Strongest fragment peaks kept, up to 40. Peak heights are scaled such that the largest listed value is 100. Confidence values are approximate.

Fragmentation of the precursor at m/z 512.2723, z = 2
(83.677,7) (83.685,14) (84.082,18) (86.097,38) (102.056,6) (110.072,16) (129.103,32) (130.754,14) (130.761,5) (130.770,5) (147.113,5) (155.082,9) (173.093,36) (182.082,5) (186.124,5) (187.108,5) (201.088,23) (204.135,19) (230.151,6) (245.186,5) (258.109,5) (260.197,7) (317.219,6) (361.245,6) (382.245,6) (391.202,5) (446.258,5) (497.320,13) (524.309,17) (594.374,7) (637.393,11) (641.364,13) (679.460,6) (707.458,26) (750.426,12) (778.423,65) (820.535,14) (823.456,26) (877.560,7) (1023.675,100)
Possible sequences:
  AEGEIYTKL (prob. 0.99)
Mods: none
Calculated monoisotopic mass: 1022.5284 Da
Backbone bonds with an ion: 6 of 8
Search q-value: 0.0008
From protein: Exocyst complex component 6 (EXOC6, Q8TAG9)
Position in protein: 597-605
Assigned peaks:
- imm(L/I), 86.097
- a2, 173.093
- y7, 823.456
- b2, 201.088
- imm(K-NH3), 84.082
- y4, 524.309
- y5, 637.393
- y2, 260.197
- y3, 361.245
- imm(E), 102.056
- b3, 258.109

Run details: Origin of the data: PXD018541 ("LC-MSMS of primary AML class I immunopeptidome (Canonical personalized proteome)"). Sample origin: Homo sapiens. The sample: material: xenograft tumor from NSG mouse; clinical group: acute myeloid leukemia; extract: MHC class I peptides. These are peptides measured without any protease digest. Spectra were acquired on Q Exactive HF.